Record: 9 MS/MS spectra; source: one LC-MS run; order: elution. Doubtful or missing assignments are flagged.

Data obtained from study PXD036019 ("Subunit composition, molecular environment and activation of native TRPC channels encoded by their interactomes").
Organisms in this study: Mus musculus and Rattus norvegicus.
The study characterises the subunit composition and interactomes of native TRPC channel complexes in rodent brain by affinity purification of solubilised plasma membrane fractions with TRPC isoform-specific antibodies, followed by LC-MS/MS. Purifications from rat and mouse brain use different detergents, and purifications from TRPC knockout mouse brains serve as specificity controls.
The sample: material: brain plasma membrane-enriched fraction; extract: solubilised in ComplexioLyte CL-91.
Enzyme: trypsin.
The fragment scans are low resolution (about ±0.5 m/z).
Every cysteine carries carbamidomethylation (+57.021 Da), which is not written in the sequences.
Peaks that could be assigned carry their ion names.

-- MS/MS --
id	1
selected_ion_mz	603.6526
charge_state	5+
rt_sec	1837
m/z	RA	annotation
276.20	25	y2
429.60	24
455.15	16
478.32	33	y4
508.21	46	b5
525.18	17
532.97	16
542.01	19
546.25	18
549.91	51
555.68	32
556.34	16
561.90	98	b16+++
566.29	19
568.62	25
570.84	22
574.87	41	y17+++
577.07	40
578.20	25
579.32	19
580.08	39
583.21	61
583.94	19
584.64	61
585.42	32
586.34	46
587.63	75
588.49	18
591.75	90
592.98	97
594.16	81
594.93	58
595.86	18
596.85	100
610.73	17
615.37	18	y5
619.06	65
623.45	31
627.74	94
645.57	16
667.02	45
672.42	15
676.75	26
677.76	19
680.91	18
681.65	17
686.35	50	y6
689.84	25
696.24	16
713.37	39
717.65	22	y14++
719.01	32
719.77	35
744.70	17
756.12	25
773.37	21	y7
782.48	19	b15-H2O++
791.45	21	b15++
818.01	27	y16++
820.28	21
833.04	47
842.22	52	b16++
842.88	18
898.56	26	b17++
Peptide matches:
1. (pyro)-QGHSDSHYSSHSSSNTLSSNASSAHSDEK: almost certain
Modifications: cyclisation to pyroglutamate on the N-terminus; Molecular formula: C119H176N40O53; Residues the ladder does not order: Q1-D5, S6-S12, S14-N15, S18-S22, S26-D27, E28-K29

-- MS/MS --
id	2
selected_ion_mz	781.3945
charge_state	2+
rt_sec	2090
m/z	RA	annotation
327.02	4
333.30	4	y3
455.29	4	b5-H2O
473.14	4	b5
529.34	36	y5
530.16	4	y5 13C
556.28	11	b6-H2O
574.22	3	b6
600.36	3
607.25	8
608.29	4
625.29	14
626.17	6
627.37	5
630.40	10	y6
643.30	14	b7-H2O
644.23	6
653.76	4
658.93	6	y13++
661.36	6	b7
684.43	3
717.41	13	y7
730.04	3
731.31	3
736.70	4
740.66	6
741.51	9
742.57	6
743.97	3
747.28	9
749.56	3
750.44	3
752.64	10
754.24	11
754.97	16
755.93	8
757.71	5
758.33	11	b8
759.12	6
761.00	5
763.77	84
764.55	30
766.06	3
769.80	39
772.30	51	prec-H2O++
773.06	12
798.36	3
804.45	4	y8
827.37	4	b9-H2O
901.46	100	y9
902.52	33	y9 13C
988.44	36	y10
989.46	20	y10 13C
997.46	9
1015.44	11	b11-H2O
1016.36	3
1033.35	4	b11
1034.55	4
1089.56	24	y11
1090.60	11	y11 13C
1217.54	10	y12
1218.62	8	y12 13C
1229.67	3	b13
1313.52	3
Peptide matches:
1. TGSVQTSPSSTPVTGR: almost certain
Modifications: none; Molecular formula: C63H108N20O26; Residues the ladder does not order: T1-S3, P12-V13, T14-R16

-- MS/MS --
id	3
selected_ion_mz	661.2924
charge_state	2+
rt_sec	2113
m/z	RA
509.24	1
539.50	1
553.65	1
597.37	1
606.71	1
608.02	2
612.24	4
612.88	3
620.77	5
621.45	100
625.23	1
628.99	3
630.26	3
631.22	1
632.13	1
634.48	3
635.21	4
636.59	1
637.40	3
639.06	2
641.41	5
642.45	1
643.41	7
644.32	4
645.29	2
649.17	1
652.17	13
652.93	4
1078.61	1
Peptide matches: unknown

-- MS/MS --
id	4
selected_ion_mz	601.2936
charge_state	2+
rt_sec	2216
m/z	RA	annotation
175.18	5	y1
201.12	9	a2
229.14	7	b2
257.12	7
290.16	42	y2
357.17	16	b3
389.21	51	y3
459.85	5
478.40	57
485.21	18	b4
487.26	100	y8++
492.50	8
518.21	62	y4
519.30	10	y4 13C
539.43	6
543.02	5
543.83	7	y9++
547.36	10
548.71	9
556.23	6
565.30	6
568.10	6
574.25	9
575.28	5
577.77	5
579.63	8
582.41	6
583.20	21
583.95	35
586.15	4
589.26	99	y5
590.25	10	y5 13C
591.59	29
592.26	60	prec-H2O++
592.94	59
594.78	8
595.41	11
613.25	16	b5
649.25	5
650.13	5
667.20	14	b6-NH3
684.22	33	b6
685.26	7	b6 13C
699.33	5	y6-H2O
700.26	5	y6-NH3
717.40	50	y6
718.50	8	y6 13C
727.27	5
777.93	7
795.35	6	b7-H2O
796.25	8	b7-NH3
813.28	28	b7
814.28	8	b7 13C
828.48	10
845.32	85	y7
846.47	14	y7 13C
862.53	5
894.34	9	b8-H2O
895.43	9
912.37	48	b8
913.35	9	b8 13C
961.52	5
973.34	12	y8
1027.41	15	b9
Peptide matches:
1. DLQQQAEVDR: almost certain
Modifications: none; Molecular formula: C48H80N16O20; Residues the ladder does not order: none

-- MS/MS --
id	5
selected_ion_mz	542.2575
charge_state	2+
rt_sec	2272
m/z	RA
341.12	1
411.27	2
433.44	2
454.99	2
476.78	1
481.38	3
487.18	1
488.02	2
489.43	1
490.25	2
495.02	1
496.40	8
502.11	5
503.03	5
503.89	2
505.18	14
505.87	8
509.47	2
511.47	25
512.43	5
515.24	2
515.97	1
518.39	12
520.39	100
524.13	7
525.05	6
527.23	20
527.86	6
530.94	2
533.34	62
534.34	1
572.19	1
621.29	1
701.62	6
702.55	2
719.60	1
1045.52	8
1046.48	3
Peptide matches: none found

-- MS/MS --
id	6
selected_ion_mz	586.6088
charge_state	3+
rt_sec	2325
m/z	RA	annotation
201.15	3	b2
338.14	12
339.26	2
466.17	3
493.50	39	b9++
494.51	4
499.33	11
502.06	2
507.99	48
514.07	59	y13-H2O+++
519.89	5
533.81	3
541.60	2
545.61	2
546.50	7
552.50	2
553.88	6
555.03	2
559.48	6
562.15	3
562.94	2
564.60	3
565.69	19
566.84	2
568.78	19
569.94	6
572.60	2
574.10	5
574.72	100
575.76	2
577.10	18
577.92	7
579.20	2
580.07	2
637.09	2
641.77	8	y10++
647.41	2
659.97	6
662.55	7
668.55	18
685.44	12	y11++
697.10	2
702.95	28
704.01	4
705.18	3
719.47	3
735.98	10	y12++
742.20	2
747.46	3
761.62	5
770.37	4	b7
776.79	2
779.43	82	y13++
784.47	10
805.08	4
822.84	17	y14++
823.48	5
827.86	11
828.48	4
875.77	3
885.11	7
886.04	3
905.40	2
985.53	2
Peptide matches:
1. LSSTSFM(ox)SEQSERPR: highly likely
Modifications: oxidation on M7; Molecular formula: C71H116N22O28S; Residues the ladder does not order: F6-M7, S8-E9, Q10-R15

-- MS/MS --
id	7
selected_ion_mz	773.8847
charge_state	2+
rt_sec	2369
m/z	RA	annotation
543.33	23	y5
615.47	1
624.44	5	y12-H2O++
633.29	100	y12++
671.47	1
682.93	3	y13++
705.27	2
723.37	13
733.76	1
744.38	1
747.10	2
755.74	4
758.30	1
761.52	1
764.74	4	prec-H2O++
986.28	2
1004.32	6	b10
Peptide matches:
1. (pyro)-QAVPGPQQSQPPSSR: highly likely
Modifications: cyclisation to pyroglutamate on the N-terminus; Molecular formula: C65H103N21O23; Residues the ladder does not order: Q1-A2, P4-Q10, P11-R15

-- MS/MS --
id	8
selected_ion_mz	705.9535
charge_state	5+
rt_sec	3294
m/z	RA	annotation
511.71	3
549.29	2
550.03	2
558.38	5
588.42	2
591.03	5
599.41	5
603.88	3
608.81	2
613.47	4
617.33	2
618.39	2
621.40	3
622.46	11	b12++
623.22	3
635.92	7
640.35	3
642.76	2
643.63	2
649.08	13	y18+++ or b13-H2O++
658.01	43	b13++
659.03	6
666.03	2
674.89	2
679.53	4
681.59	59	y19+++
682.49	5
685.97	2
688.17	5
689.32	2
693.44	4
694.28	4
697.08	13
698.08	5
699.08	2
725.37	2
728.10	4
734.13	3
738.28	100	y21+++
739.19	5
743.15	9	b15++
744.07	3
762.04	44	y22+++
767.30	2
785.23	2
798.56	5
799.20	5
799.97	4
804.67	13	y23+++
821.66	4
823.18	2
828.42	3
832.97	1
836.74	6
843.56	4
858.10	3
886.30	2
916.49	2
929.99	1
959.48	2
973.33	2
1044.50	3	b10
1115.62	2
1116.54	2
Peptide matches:
1. VGSSMRPSLEAQAVAPSGEWSKPPSGSAVEDQKR: highly likely
Modifications: none; Molecular formula: C149H241N45O52S; Residues the ladder does not order: V1-E10, V14-A15, P16-R34

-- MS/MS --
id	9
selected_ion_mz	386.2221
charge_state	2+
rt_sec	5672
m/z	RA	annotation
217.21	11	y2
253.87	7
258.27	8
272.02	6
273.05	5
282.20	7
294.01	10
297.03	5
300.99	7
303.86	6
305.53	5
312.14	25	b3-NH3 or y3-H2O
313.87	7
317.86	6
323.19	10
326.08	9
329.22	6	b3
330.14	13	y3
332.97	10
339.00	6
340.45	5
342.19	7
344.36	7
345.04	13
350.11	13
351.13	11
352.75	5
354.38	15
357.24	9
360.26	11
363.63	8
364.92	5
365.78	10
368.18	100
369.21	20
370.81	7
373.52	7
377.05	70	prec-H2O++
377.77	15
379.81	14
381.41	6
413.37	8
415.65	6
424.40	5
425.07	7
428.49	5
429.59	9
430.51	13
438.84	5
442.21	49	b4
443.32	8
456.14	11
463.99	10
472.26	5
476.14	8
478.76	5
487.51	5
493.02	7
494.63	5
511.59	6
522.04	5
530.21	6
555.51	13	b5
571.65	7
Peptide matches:
1. RDGIIPT: less likely
2. RDGLLPT: less likely